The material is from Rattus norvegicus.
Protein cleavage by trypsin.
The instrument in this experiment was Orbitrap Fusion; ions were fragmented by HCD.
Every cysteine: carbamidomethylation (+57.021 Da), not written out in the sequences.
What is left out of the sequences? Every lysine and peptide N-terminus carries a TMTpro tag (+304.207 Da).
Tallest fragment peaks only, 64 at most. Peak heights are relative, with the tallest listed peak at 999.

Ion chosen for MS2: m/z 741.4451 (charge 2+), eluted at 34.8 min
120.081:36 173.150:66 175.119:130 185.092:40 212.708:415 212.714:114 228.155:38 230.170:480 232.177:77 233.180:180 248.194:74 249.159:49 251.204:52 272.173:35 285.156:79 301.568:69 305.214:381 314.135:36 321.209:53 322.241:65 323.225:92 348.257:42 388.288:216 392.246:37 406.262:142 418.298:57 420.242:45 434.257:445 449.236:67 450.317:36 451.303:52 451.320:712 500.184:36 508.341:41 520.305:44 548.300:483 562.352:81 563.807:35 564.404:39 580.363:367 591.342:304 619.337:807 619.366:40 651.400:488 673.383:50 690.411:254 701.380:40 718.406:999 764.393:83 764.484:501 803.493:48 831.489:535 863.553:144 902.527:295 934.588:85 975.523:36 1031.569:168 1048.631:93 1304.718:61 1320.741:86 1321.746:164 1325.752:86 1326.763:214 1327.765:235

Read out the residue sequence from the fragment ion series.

The precursor m/z of 741.4451 at charge 2+ translates to a neutral mass of 1480.876 Da.

y ladder from the C-terminus, baseline water + proton = 19.018:
y1 451.320: +432.302 = K(+304.21)
y2 580.363: +129.043 = E
y3 651.400: +71.037 = A
y4 764.484: +113.084 = L/I
y5 863.553: +99.069 = V
y6 934.588: +71.035 = A
y7 1048.631: +114.043 = N
The whole peptide (MH+) lies 433.25 above the last y ion, matching E with the terminal +304.21

In the b series, reading runs from the N-terminus and begins at a proton (1.007):
b1 434.257: +433.250 = E with the terminal +304.21
b2 548.300: +114.043 = N
b3 619.337: +71.037 = A
b4 718.406: +99.069 = V
b5 831.489: +113.083 = L/I
b6 902.527: +71.038 = A
b7 1031.569: +129.042 = E
Between the last b ion and the whole peptide (MH+ - H2O): 432.30 = K(+304.21)

Calculated mass 1480.875 Da; matched peptide ENAVLAEK. The masses do not tell L from I, so that choice is not read from the ladders.

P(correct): 99%
Marked peaks:
b4 718.406
b3 619.337
y1 451.320
b5 831.489
y4 764.484
y3 651.400
b2 548.300
b1 434.257
tag ion 305.214
y2 580.363
a3 591.342
b6 902.527
a4 690.411
b7 1031.569
y5 863.553
a1 406.262
y7 1048.631
y6 934.588
y2-H2O 562.352
int NAV 285.156
a5 803.493
a2 520.305
b4-NH3 701.380